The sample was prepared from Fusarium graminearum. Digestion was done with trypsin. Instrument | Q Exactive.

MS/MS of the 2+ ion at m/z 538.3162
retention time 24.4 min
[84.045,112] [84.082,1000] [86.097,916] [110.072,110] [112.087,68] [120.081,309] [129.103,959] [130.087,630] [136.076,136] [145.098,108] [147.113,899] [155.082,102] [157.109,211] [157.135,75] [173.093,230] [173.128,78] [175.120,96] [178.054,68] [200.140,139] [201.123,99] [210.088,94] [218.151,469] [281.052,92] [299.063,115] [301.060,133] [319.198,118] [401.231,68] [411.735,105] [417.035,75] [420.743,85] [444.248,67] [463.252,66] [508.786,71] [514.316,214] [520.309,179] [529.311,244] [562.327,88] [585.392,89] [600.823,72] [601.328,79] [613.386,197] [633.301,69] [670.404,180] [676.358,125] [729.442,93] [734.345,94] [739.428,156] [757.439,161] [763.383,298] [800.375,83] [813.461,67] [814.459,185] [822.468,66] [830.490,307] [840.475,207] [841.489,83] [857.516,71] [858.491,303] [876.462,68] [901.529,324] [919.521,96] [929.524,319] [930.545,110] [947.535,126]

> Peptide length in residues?
10 residues.

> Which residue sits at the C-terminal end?
K (lysine).

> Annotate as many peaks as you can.
147.113 [y1]; 218.151 [y2]; 319.198 [y3]; 463.252 [y5]; 562.327 [y6]; 822.468 [y8]; 411.735 [y8²⁺]; 919.521 [y9]; 401.231 [b3]; 514.316 [b4]; 613.386 [b5]; 670.404 [b6]; 757.439 [b7]; 858.491 [b8]; 929.524 [b9]; 129.103 [y1-H2O]; 130.087 [y1-NH3]; 200.140 [y2-H2O]; 201.123 [y2-NH3]; 901.529 [y9-H2O]; 739.428 [b7-H2O]; 840.475 [b8-H2O]; 420.743 [b8-H2O²⁺]; 585.392 [a5]; 729.442 [a7]; 830.490 [a8]; 529.311 [parent-H2O²⁺]; 145.098 [internal-TA-CO]; 155.082 [internal-TA-H2O]; 173.093 [internal-TA]; 84.082 [immonium K-NH3]; 86.097 [immonium L/I]; 112.087 [immonium R-NH3]; 120.081 [immonium F]

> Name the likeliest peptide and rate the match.
- RPFIVGSTAK: confident, 99%

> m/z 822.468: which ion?
What appears at m/z 822.468 is y8, namely the last 8 residues (FIVGSTAK), charge 1+.

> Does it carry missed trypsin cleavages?
There are none.

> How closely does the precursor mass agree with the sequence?
The expected m/z is 538.3166, making the error -0.7 ppm.

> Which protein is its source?
Protein AF-9 homolog (YAF9, Q4I7S1, Gibberella zeae), residues 18 to 27.